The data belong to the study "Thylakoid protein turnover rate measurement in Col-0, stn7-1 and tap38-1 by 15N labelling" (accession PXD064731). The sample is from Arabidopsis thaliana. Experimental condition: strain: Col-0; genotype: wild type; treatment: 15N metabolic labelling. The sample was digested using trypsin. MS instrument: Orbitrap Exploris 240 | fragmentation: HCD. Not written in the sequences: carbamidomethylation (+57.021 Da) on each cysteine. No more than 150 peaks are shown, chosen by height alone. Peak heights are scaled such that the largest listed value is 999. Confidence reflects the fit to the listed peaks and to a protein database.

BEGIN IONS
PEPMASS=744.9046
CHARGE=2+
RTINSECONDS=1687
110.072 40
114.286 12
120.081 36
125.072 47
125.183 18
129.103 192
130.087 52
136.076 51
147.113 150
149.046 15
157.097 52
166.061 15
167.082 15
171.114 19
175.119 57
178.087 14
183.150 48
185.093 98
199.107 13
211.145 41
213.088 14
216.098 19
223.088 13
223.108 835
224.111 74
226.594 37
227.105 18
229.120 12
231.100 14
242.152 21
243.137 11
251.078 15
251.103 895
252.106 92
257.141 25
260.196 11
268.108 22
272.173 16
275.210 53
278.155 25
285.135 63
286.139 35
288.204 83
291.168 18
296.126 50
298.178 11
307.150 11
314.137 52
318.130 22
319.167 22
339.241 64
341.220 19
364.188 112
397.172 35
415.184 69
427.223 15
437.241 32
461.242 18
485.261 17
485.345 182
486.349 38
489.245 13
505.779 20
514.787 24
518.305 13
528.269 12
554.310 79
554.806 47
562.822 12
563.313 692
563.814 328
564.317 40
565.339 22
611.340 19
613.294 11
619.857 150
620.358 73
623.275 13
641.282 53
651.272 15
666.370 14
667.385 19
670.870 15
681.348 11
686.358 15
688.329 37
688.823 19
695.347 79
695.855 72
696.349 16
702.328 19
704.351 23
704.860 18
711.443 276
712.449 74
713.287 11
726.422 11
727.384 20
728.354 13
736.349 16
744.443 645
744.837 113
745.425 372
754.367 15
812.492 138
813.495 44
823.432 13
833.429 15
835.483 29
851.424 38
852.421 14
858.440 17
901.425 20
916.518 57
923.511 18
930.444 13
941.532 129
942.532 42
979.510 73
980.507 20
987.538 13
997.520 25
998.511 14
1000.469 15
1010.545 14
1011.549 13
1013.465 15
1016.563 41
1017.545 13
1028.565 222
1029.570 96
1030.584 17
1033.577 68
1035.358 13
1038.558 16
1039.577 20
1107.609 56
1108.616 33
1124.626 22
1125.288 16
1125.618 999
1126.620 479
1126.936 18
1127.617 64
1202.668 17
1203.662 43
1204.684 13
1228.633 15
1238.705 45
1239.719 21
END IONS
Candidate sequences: {"SYLPSETPEPLKK": 0.99}
Calculated monoisotopic mass: 1487.7872 Da | Error: +5.0 ppm | Intensity explained: 70% | Bond coverage: 9 of 12 | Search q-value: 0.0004 | Protein: Lipoxygenase (AN1_LOCUS14840, A0A654FCY2) | Species: Arabidopsis thaliana | Measured neutral mass: 1487.795 Da
Peak assignments: y1-H2O (129.103), y1-NH3 (130.087), Imm-Y (136.076), y1 (147.113), PS-CO internal (157.097), PS-H2O internal (167.082), TP-CO internal (171.114), LP-CO internal (183.150), PS internal (185.093), TP internal (199.107), LP internal (211.145), ET-H2O internal (213.088), a2 (223.108), a2 13C (224.111), PE internal (227.105), ET internal (231.100), b2 (251.103), b2 13C (252.106), y2 (275.210), PSE-H2O internal (296.126), LPS internal (298.178), PSE internal (314.137), SET internal (318.130), PLK internal (339.241), b3 (364.188), PSET internal (415.184), LPSE internal (427.223), PEPL internal (437.241), b4 (461.242), y4 (485.345), y4 13C (486.349), y9-H2O 2+ (505.779), y9 2+ (514.787), y10-H2O 2+ (554.310), y10 2+ (563.313), y10 2+ 13C (563.814), y10 2+ 13C2 (564.317), PEPLK internal (565.339), y11-NH3 2+ (611.340), y11 2+ (619.857), y11 2+ 13C (620.358), PSETPE internal (641.282), y6 (711.443), y6 13C (712.449), y7 (812.492), y7 13C (813.495), y8 (941.532), y8 13C (942.532), y9 (1028.565), y9 13C (1029.570), y10-H2O (1107.609), y10-H2O 13C (1108.616), y10 (1125.618), y10 13C (1126.620), y10 13C2 (1127.617), y11 (1238.705), y11 13C (1239.719)